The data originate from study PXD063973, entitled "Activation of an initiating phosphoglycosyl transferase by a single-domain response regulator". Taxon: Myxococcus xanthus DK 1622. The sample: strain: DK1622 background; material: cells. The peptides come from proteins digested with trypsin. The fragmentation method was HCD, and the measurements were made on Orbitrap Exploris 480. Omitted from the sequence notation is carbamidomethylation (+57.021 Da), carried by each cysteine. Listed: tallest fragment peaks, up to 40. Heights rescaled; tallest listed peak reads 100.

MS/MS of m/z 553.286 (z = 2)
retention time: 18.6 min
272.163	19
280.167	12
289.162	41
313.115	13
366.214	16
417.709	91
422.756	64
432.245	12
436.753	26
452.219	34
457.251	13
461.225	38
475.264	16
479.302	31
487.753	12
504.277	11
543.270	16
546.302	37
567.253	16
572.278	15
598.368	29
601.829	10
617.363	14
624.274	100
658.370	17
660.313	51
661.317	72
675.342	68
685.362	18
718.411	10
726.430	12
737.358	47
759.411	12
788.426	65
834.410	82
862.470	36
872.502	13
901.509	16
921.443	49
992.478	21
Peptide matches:
* LASPLGYDNR (near certain, 99%)
Modified residues: none; Chemical formula: C48H76N14O16; Share of listed intensity explained: 42%; Backbone bonds with an ion: 7 of 9; From protein: Oxidase, FAD binding (MXAN_1676, Q1DBP5); Location: 94-103; Measured neutral mass: 1104.557 Da
Marked peaks: 624.274 y5, 417.709 y7(2+), 834.410 y7, 921.443 y8, 737.358 y6, 289.162 y2, 461.225 y8(2+), 452.219 y8-H2O(2+), 992.478 y9, 272.163 b3, 567.253 y4
Likely interfering peptide: TERKPFLLEANVSR/3 at m/z 553.98, with 475.264 y4, 546.302 y5, 675.342 y6, 759.411 b6, 788.426 y7, 872.502 b7, 901.509 y8